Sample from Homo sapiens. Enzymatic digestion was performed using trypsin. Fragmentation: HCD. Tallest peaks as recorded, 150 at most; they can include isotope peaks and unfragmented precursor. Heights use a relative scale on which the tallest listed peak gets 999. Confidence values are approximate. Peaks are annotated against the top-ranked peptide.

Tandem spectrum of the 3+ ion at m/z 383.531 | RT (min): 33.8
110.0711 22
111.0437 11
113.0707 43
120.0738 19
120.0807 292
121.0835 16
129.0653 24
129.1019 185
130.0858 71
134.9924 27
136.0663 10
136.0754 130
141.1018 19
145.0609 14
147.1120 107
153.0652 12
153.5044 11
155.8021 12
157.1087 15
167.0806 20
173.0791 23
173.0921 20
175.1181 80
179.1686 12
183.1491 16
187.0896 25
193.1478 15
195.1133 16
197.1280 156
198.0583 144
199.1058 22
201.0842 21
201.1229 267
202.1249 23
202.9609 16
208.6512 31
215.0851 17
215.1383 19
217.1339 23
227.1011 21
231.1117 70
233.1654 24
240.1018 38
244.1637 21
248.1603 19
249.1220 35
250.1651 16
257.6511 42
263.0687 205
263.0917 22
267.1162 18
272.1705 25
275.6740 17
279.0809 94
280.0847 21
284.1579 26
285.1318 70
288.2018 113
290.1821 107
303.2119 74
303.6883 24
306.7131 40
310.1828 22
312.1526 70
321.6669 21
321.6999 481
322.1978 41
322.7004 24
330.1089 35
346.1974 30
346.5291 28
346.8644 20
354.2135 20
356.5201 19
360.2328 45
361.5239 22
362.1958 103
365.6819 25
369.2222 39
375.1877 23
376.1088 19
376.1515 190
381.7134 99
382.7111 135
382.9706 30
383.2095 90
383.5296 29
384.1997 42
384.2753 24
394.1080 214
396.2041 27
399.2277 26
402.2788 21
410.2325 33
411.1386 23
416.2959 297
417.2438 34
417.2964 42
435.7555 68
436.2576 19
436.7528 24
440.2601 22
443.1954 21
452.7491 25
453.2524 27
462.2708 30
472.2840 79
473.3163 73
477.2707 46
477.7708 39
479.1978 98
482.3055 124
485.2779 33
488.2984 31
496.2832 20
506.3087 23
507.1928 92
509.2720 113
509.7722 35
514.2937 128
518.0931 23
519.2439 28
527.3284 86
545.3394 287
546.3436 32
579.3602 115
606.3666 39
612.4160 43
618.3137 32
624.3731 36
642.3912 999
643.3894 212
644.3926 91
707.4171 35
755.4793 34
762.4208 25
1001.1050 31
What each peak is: 147.1120 -> y1 | 303.2119 -> y2 | 416.2959 -> y3 | 208.6512 -> y3 2+ | 545.3394 -> y4 | 642.3912 -> y5 | 321.6999 -> y5 2+ | 755.4793 -> y6 | 435.7555 -> y7 2+ | 509.2720 -> y8 2+ | 279.0809 -> b2 | 394.1080 -> b3 | 507.1928 -> b4 | 129.1019 -> y1-H2O | 130.0858 -> y1-NH3 | 527.3284 -> y4-H2O | 624.3731 -> y5-H2O | 477.2707 -> y8-CH4SO 2+ | 215.0851 -> b2-CH4SO | 330.1089 -> b3-CH4SO | 443.1954 -> b4-CH4SO | 479.1978 -> a4 | 362.1958 -> prec-CH4SO 3+ | 383.5296 -> prec 3+ | 199.1058 -> internal PE-CO | 227.1011 -> internal PE | 263.0687 -> internal M(+15.99)D | 376.1515 -> internal M(+15.99)DI | 496.2832 -> internal PEIR | 280.0847 -> b2 13C | 417.2964 -> y3 13C | 436.2576 -> y7 2+ 13C | 477.7708 -> y8-CH4SO 2+ 13C | 509.7722 -> y8 2+ 13C | 546.3436 -> y4 13C | 643.3894 -> y5 13C | 644.3926 -> y5 13C2
Putative IDs: {"MM(+15.99)DIPEIRK": "fairly high, 85%", "M(+15.99)MDIPEIRK": "very low, 10%"}
Modifications: oxidation on M2; Explained intensity: 51%; Protein match: Protein CMSS1 (CMSS1, Q9BQ75); Position in protein: 247-255; Species: Homo sapiens; Neutral mass: 1147.571 Da; Order taken from the database: none